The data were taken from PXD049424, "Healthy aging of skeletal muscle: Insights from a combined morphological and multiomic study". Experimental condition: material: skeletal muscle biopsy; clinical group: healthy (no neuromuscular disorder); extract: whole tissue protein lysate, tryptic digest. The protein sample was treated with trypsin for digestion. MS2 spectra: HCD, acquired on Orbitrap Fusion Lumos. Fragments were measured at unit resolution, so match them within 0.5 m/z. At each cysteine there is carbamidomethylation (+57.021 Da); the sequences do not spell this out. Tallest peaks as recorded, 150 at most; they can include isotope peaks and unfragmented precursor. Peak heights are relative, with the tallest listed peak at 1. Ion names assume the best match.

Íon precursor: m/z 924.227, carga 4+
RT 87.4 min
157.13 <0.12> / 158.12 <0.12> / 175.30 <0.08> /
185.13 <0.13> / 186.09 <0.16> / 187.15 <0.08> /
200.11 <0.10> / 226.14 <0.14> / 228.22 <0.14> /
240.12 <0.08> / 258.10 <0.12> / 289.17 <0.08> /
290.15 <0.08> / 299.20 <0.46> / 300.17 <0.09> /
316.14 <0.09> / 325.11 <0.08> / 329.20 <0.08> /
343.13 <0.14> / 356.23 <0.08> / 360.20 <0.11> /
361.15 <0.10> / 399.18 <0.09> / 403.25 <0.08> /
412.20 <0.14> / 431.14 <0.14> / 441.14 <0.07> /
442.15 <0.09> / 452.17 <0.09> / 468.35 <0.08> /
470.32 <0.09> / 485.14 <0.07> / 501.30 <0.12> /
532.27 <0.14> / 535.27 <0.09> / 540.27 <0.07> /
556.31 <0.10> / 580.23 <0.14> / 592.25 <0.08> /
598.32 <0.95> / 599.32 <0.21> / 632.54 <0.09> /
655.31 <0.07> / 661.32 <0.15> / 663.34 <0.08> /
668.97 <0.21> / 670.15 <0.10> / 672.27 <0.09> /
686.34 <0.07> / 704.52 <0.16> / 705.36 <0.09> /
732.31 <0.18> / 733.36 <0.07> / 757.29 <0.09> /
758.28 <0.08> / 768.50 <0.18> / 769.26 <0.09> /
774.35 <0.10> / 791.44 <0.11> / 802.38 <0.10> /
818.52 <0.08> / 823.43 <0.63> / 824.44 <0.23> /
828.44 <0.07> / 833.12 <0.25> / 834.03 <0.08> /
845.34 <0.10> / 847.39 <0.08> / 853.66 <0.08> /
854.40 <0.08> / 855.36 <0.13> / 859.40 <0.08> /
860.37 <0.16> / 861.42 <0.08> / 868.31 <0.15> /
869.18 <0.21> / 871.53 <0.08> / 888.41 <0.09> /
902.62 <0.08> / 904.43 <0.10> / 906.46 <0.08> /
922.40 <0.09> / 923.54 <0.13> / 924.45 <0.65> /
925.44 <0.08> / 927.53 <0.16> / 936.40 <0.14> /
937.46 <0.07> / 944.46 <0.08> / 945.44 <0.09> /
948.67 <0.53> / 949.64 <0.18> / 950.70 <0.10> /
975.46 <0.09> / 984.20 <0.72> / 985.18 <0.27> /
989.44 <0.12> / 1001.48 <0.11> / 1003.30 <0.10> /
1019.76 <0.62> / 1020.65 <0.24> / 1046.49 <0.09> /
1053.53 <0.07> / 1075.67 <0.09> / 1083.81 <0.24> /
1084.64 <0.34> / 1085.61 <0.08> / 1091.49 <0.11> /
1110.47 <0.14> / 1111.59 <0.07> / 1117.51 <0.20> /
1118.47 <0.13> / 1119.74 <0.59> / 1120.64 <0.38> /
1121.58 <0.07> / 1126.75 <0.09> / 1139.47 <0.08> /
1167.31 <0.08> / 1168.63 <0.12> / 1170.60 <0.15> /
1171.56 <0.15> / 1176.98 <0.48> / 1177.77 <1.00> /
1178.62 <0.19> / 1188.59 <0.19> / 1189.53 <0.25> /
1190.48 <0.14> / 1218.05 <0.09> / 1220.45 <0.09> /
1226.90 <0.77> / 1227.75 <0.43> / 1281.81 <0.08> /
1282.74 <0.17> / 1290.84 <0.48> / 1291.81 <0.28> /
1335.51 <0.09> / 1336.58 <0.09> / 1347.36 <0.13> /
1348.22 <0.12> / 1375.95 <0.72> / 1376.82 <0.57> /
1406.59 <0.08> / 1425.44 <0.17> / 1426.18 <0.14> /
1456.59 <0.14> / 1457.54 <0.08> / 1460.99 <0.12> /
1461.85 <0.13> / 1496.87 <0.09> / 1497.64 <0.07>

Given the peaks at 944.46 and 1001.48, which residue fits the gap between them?
The step is 57.02; glycine (G) has residue mass 57.02 and matches it.

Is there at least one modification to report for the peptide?
Modifications to report: none.

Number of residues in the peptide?
Residues: 35.

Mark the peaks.
175.30: y1
948.67: y16++
984.20: y17++
1019.76: y18++
1119.74: y20++
1176.98: y21++
1226.90: y22++
1290.84: y23++
1347.36: y24++
1375.95: y25++
1425.44: y26++
1460.99: y27++
186.09: b2
299.20: b3
356.23: b4
485.14: b5
556.31: b6
774.35: b8
845.34: b9
944.46: b10
1001.48: b11
157.13: y1-H2O
468.35: b5-NH3
686.34: b7-NH3
828.44: b9-NH3
158.12: a2 or y1-NH3
1170.60: y33+++ or b24-H2O++

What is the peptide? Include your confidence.
NAIGEAFAAVGLQVDAEAACAEQAPHFLLRPTSIR
Est. probability: 99%